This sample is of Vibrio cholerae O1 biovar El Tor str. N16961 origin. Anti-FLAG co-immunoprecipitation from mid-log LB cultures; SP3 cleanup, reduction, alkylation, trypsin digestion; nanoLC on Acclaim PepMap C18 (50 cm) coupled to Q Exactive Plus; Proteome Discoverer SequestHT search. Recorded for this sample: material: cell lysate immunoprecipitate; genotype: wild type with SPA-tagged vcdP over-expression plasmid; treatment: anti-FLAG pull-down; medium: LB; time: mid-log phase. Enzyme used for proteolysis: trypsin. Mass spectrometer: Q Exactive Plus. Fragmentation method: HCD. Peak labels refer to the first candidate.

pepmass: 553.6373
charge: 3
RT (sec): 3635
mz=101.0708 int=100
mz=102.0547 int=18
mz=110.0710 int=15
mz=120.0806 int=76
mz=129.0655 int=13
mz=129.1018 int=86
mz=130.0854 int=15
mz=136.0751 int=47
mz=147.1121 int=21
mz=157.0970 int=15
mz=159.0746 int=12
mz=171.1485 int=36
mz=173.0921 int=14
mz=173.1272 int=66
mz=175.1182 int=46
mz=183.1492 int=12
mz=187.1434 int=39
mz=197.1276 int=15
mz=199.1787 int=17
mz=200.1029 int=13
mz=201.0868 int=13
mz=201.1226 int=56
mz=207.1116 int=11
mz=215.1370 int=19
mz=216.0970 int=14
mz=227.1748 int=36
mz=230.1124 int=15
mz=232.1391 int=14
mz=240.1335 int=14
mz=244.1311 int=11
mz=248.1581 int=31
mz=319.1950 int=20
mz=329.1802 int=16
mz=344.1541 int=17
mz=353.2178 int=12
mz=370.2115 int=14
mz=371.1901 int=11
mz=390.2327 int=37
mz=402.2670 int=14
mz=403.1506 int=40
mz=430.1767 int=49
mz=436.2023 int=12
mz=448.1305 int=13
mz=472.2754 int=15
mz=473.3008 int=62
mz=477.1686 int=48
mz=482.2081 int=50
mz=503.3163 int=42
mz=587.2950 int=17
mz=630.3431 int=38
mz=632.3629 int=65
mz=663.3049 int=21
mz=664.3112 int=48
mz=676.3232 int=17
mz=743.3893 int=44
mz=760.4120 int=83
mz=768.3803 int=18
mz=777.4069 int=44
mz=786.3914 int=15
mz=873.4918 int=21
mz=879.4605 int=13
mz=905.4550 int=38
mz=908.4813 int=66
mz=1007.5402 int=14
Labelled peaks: 101.0708 imm(Q); 102.0547 imm(E); 129.1018 a2; 130.0854 y1-NH3; 147.1121 y1; 157.0970 b2; 240.1335 b3-H2O; 248.1581 y2; 319.1950 y3; 353.2178 b4-H2O; 371.1901 int. IQE; 390.2327 y4; 472.2754 b5; 503.3163 y5; 587.2950 b6; 632.3629 y6; 743.3893 y7-NH3; 760.4120 y7; 768.3803 b8-H2O; 786.3914 b8; 873.4918 y8
Peptide: VGTITDAQIQEIAATK
Confidence: near certain
Runners-up: -
Molecular formula: C71H123N19O26; Theoretical neutral mass: 1657.8887 Da; Backbone bonds with an ion: 11 of 15; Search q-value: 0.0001; Source protein: Large ribosomal subunit protein uL11 (rplK, Q9KV34); Location: 98-113; Species: Vibrio cholerae; Order not shown by the fragments: V1-G2, T3-T5, A7-Q8